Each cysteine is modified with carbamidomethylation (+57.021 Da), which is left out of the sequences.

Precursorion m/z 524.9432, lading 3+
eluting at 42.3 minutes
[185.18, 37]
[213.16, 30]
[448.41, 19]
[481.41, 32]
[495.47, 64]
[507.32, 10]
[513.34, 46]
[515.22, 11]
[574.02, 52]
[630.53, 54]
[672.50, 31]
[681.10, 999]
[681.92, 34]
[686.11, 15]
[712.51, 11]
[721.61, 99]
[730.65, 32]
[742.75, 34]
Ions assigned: 630.53 -> y9 2+, 681.10 -> y10 2+ +T, 730.65 -> y11 2+ +V, 213.16 -> b2 +LV, 185.18 -> a2
Match: LVTLYDRFRFEN (highly likely)
Elemental formula: C73H109N19O20
Theoretical neutral mass: 1571.8096 Da
Precursor mass error: -1.2 ppm
Source protein: Uncharacterized protein YkzF (ykzF, O31697)

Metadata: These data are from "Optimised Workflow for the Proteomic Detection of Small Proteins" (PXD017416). The sample was obtained from Bacillus subtilis subsp. subtilis str. 168. Recorded for this sample: strain: 168 trp+; material: cells (intracellular proteins); extract: Lys-C digest; method: LTQ Orbitrap Elite, CID. For these spectra the fragmentation method was CID. Low-resolution MS/MS; allow 0.5 m/z on fragment masses.